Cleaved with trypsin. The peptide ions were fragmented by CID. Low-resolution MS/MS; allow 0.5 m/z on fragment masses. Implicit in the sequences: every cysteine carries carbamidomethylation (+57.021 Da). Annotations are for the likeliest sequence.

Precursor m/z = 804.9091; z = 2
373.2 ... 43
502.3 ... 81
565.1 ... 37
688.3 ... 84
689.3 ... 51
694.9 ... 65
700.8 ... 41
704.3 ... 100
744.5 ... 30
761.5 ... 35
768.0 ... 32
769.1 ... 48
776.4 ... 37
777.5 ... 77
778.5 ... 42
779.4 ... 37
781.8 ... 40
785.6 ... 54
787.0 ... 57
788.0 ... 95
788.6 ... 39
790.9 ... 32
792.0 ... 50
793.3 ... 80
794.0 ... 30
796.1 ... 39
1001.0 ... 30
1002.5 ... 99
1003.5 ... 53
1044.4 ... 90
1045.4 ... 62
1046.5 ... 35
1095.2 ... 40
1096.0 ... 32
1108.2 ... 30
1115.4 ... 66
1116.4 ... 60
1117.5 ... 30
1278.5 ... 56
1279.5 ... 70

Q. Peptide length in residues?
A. 13 residues in total.

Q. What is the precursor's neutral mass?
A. 1607.804 Da, i.e. (m/z − 1.00728) × 2.

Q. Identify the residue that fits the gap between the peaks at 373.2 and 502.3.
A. Measured gap 129.1 versus residue mass 129.0: a match to glutamate (E).

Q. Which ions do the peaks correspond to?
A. 1044.4 (y8), 688.3 (y5), 502.3 (y4), 1115.4 (y9), 1045.4 (y8 iso1), 1278.5 (y10), 373.2 (y3), 796.1 (precursor-H2O 2+), 565.1 (b5)

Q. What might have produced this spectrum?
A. MAQYANELWELLK
Reliability: near certain

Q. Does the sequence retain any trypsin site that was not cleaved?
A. It has none.

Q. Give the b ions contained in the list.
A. b5.

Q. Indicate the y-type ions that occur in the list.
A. y3, y4, y5, y8, y9 and y10.

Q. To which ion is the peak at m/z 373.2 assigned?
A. That peak, m/z 373.2, is y3: the last 3 residues (LLK), charge 1+.